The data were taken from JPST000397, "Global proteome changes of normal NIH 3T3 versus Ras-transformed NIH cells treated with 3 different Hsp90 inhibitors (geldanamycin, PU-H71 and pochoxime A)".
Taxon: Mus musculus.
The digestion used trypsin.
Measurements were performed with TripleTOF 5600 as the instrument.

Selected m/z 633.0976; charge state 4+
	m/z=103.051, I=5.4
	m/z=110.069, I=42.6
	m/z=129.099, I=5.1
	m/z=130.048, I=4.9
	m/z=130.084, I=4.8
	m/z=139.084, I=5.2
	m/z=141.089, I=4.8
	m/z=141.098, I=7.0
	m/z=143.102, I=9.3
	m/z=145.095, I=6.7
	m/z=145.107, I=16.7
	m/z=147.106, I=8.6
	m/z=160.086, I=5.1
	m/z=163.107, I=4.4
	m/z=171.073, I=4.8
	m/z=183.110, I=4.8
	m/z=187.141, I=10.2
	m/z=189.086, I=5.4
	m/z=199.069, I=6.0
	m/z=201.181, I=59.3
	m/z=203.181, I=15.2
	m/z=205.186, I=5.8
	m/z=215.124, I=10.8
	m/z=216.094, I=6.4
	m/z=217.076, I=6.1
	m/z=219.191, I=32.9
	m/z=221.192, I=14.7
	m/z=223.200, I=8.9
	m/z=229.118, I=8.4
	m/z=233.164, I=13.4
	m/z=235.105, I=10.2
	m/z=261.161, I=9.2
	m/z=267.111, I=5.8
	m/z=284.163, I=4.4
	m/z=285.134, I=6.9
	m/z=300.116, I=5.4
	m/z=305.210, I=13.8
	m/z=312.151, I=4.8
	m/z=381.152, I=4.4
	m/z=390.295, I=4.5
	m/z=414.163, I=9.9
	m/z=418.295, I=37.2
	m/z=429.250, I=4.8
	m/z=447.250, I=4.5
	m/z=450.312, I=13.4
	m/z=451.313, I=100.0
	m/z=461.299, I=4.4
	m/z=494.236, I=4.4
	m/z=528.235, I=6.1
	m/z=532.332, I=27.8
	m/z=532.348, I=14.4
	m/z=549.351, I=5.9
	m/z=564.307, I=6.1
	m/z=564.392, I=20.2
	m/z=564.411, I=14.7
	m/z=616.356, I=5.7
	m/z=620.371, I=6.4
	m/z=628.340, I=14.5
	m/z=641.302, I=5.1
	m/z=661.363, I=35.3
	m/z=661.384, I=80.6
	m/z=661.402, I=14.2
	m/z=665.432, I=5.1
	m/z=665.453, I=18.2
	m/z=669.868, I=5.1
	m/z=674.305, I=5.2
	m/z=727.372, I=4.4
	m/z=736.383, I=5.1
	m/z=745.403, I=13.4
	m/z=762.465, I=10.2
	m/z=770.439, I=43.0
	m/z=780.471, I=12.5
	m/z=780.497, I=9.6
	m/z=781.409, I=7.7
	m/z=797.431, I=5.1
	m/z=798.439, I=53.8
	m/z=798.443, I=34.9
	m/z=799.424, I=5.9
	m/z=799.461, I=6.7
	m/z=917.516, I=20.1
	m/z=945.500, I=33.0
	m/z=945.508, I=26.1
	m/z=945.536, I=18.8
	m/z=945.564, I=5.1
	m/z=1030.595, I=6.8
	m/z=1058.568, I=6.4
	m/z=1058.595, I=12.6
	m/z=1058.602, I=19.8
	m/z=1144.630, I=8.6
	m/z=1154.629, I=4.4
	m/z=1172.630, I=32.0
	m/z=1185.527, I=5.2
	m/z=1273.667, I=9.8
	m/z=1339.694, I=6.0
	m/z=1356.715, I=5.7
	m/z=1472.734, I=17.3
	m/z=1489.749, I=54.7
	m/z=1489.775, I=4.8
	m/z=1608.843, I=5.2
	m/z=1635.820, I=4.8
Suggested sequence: [+304.2054]-LNEHFLNTTDFLDTIK[+304.2054]
Posterior probability: 99%
Molecular formula: C101[13C]14H181N27[15N]2O34; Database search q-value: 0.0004; Organism: Mus musculus; Residues whose order the peaks leave open: T9-D10, F11-L12
Explained peaks: 110.069 = imm(H), 229.118 = int. LD, 233.164 = int. FL-CO, 261.161 = int. FL, 285.134 = int. HF, 305.210 = intact tag, 381.152 = int. NEH, 390.295 = a1, 418.295 = b1, 451.313 = y1, 532.332 = b2, 564.411 = y2, 628.340 = b8-H2O++, 661.384 = b3, 665.453 = y3, 736.383 = b10-H2O++, 762.465 = y4-H2O, 770.439 = a4, 780.471 = y4, 781.409 = b4-NH3, 798.443 = b4, 917.516 = a5, 945.508 = b5, 1030.595 = a6, 1058.595 = b6, 1144.630 = a7, 1154.629 = b7-H2O, 1172.630 = b7, 1273.667 = b8, 1356.715 = b9-H2O, 1472.734 = b10-NH3, 1489.749 = b10